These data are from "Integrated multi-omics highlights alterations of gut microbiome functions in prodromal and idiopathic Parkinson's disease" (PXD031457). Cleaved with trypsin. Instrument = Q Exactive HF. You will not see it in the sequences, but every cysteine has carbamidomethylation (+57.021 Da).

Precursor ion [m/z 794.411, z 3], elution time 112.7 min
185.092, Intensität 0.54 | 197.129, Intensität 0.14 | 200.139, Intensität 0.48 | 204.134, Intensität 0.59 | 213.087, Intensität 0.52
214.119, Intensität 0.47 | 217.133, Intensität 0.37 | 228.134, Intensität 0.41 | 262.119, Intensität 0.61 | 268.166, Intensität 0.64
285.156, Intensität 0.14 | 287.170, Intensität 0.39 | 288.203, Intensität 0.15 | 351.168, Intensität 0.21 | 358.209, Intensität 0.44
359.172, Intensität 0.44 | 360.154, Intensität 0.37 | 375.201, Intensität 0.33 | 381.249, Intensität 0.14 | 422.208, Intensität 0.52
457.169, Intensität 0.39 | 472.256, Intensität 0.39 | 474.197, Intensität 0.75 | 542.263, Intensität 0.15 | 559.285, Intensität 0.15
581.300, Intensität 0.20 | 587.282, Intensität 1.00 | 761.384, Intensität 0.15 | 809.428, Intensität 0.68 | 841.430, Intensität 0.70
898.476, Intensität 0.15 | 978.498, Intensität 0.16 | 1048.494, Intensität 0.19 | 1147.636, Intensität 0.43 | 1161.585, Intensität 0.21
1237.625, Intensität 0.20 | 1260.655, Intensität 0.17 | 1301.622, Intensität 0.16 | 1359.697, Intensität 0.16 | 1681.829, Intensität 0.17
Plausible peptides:
1. DPFNLIPVALGHEGTGEIVAM[Oxidation]GK (90%)
Calculated monoisotopic mass: 2380.2097 Da
Explained intensity: 78%
Backbone bonds with an ion: 10 of 22
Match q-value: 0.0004
Identified fragments:
y2 204.134
y3 351.168
y4 422.208
y10 978.498
y13 1301.622
y17 1681.829
y17(2+) 841.430
b2 213.087
b3 360.154
b4 474.197
b5 587.282
y3-CH4SO 287.170
y4-CH4SO 358.209
y17-CH4SO(2+) 809.428
b4-NH3 457.169
a2 185.092
a5 559.285
int. PV 197.129
int. NL-CO 200.139
int. NL 228.134
int. FN 262.119
int. PVA 268.166
int. PFN 359.172
int. FNL 375.201
int. IPVA 381.249
int. PFNL 472.256